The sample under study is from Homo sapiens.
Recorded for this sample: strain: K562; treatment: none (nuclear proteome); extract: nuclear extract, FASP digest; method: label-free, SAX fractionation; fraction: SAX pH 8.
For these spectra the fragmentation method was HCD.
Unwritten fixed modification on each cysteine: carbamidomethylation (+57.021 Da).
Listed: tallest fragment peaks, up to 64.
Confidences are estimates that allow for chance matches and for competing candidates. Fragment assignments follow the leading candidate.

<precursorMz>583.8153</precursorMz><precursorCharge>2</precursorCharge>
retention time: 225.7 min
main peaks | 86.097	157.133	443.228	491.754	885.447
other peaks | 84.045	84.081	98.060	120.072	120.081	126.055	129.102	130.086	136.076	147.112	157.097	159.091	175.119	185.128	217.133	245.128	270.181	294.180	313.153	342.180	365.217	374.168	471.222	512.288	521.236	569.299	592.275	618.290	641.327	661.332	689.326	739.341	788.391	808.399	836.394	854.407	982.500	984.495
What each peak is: 147.112 is y1 | 294.180 is y2 | 365.217 is y3 | 512.288 is y4 | 641.327 is y5 | 788.391 is y6 | 885.447 is y7 | 443.228 is y7++ | 982.500 is y8 | 491.754 is y8++ | 185.128 is b2 | 129.102 is y1-H2O | 130.086 is y1-NH3 | 157.133 is a2 | 217.133 is internal PF-CO | 245.128 is internal PF | 342.180 is internal PPF | 374.168 is internal PFE | 471.222 is internal PPFE | 521.236 is internal PFEF | 592.275 is internal PFEFA | 618.290 is internal PPFEF | 689.326 is internal PPFEFA | 739.341 is internal PFEFAF | 84.045 is E-H2O immonium | 84.081 is K-NH3 immonium | 86.097 is L/I immonium | 120.081 is F immonium
Candidates, best first:
- AIPPFEFAFK, high
PTMs: none | Chemical formula: C60H83N11O13 | Monoisotopic mass: 1165.6172 Da | Matched intensity: 91% | Cleavages seen: 8 of 9 | Source protein: DNA-directed RNA polymerase I subunit RPA2 (POLR1B, Q9H9Y6) | Location: 60-69 | Protein's organism: Homo sapiens | Neutral mass: 1165.616 Da